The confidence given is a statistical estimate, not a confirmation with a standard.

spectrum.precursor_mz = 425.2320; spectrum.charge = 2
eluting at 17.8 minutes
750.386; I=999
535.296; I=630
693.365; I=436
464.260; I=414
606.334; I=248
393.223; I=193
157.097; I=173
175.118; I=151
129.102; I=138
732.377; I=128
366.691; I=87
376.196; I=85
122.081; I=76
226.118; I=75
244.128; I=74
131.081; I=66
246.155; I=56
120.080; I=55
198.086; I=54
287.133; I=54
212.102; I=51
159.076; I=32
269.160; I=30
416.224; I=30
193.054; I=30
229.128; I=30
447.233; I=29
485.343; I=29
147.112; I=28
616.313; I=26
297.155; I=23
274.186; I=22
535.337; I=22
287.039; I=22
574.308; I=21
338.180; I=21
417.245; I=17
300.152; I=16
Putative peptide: VGSAAAFAR
Certainty: confident
Other contenders: none close
Modifications: none
Formula: C37H60N12O11
Theoretical neutral mass: 848.4505 Da
Intensity explained: 90%
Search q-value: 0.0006
From protein: Uncharacterized protein (SS50377_11039, V6LWW8)
Protein's organism: Spironucleus salmonicida
Precursor neutral mass: 848.449 Da
Identified fragments:
175.118: y1
246.155: y2
393.223: y3
464.260: y4
535.296: y5
606.334: y6
693.365: y7
750.386: y8
157.097: b2
244.128: b3
229.128: y2-NH3
376.196: y3-NH3
447.233: y4-NH3
338.180: y7-H2O^2
732.377: y8-H2O
366.691: y8-H2O^2
226.118: b3-H2O
297.155: b4-H2O
129.102: a2
416.224: p-H2O^2
131.081: SA-CO internal
159.076: SA internal
287.133: GSAA internal
120.080: F immonium

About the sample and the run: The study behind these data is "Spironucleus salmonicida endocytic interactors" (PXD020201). Sample from Spironucleus salmonicida. The study looks at the endocytic system of Giardia lamblia and related metamonads, including clathrin heavy chain (CHC) and light chain across lineages. For Spironucleus salmonicida, HA-tagged CHC interactors were identified by native (non-cross-linked) co-immunoprecipitation, with co-IPs from non-transgenic wild-type parasites as controls. The sample: extract: native anti-HA co-immunoprecipitation eluate. The peptides result from digestion with trypsin. MS instrument: Orbitrap Fusion Lumos.